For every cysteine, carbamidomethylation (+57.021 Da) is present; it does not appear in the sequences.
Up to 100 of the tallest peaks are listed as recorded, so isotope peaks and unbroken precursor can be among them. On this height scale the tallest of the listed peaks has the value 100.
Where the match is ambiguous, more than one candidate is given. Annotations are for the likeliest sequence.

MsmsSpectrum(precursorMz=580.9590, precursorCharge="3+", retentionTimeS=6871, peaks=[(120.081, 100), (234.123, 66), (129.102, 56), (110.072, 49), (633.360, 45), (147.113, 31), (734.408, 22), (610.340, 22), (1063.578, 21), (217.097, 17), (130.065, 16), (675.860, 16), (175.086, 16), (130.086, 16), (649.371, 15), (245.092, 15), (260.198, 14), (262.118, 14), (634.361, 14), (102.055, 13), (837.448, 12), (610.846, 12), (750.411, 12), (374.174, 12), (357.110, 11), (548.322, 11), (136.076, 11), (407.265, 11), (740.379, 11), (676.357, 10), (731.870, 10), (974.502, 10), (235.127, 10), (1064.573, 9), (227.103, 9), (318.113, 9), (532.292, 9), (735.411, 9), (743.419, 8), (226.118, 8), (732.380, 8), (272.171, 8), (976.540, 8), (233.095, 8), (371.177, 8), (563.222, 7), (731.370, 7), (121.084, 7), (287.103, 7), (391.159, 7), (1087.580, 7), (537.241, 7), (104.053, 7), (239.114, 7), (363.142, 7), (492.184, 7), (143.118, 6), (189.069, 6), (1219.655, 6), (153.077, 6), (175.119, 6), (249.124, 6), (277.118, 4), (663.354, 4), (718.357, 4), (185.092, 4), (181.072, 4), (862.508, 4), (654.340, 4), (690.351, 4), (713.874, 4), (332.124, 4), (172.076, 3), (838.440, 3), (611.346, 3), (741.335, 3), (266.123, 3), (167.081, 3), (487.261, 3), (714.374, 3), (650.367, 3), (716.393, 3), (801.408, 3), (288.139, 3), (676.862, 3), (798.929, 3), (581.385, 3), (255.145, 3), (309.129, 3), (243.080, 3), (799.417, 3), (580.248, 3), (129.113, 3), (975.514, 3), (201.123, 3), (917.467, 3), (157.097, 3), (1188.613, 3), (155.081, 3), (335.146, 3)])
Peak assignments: 147.113 = y1, 260.198 = y2, 407.265 = y3, 633.360 = y5, 734.408 = y6, 862.508 = y7, 976.540 = y8, 1063.578 = y9, 532.292 = y9^2+, 1219.655 = y11, 610.340 = y11^2+, 675.860 = y12^2+, 740.379 = y13^2+, 262.118 = b2, 391.159 = b3, 741.335 = b13^2+, 129.102 = y1-18, 130.086 = y1-17, 716.393 = y6-18, 731.370 = y13-18^2+, 731.870 = y13-17^2+, 245.092 = b2-17, 234.123 = a2, 157.097 = int. GV, 189.069 = int. MG, 227.103 = int. PE, 249.124 = int. FE-28, 277.118 = int. FE, 288.139 = int. MGV, 318.113 = int. EMG, 374.174 = int. PEF, 102.055 = E immonium, 104.053 = M immonium, 120.081 = F immonium, 121.084 = F immonium isotope, 235.127 = a2 isotope, 610.846 = y11^2+ isotope, 611.346 = y11^2+ 2nd isotope, 634.361 = y5 isotope, 676.357 = y12^2+ isotope, 676.862 = y12^2+ 2nd isotope, 735.411 = y6 isotope, 1064.573 = y9 isotope
Peptide: NFEMGVSNKTPEFLK
Confidence in the match: 99%
PTMs: none
Formula: C78H121N19O24S
Backbone bonds with an ion: 11 of 14
Residues the ladder does not order: N1-F2, G5-V6, P11-E12

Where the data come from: Proteolysis was carried out with trypsin. Acquisition was done on Q Exactive.